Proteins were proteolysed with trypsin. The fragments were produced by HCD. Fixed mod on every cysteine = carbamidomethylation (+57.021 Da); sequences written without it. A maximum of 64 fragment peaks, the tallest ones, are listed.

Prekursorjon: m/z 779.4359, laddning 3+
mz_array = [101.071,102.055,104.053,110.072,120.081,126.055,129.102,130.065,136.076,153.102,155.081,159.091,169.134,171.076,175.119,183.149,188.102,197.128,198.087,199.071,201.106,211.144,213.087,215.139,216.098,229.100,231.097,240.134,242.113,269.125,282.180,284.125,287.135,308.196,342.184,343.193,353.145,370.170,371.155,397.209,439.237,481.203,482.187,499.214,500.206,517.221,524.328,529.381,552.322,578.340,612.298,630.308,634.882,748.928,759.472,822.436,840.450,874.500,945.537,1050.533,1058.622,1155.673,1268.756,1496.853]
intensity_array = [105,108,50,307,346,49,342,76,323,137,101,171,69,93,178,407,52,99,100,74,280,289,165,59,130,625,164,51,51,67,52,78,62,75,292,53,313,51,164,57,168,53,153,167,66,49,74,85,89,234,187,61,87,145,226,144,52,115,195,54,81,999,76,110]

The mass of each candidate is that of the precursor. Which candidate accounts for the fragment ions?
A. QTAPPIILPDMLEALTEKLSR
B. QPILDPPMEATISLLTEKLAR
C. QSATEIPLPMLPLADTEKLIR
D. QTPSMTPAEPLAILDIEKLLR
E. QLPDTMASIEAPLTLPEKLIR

QSATEIPLPMLPLADTEKLIR (C).

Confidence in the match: almost certain, 99%
Peak identities: y1 at 175.119, y4 at 529.381, y6 at 759.472, y7 at 874.500, y8 at 945.537, y9 at 1058.622, y10 at 1155.673, y10^2 at 578.340, y11 at 1268.756, y11^2 at 634.882, y13 at 1496.853, y13^2 at 748.928, b2 at 216.098, b3 at 287.135, b5 at 517.221, b6 at 630.308, b8 at 840.450, b2-18 at 198.087, b2-17 at 199.071, b3-18 at 269.125, b4-18 at 370.170, b4-17 at 371.155, b5-18 at 499.214, b6-18 at 612.298, b8-18 at 822.436, b10-18 at 1050.533, a1 at 101.071, a2 at 188.102, int. IP-28 at 183.149, int. PM-28 at 201.106, int. IP at 211.144, int. TE-18 at 213.087, int. PM at 229.100, int. TE at 231.097, int. PLA at 282.180, int. PLP at 308.196, int. LPM at 342.184, int. PLAD at 397.209, int. PLPM at 439.237, int. PLPML at 552.322, immonium E at 102.055, immonium M at 104.053